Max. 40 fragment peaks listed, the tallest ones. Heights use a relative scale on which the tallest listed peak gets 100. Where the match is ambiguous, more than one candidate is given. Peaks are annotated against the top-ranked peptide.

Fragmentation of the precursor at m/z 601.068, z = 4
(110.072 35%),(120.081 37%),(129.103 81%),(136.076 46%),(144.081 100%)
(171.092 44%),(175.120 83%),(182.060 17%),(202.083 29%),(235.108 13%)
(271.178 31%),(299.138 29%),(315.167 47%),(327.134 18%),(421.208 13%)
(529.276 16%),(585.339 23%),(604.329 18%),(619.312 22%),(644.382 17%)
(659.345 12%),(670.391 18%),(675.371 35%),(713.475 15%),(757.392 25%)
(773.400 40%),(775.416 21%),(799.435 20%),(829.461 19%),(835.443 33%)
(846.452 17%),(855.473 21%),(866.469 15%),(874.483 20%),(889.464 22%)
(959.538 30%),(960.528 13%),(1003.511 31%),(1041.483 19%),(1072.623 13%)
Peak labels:
  529.276 y5
  757.392 y13++
  835.443 y15++ +GV
  421.208 b3 +KYE
  619.312 b5 +PT
  799.435 b14++
  129.103 y1-H2O
  110.072 H immonium
  120.081 F immonium
  136.076 Y immonium
Match: KYEPTIGVEVRPLDFQTSHGK [90%]
PTMs: none
Matched intensity: 28%
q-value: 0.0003
Measured neutral mass: 2400.243 Da

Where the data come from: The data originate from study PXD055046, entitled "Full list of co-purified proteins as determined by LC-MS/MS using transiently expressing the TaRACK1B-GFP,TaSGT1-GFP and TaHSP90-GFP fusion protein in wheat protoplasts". In terms of species, the sample is from Triticum aestivum. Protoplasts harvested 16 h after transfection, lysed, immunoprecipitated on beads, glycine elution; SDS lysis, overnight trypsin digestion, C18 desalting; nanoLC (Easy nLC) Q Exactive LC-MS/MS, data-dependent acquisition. The sample: material: protoplasts; genotype: transient expression of TaSGT1-GFP; treatment: bait TaSGT1-GFP; time: 16 h after transfection; extract: immunoprecipitation eluate. Peptides were produced with trypsin as the protease. Fragmentation: HCD.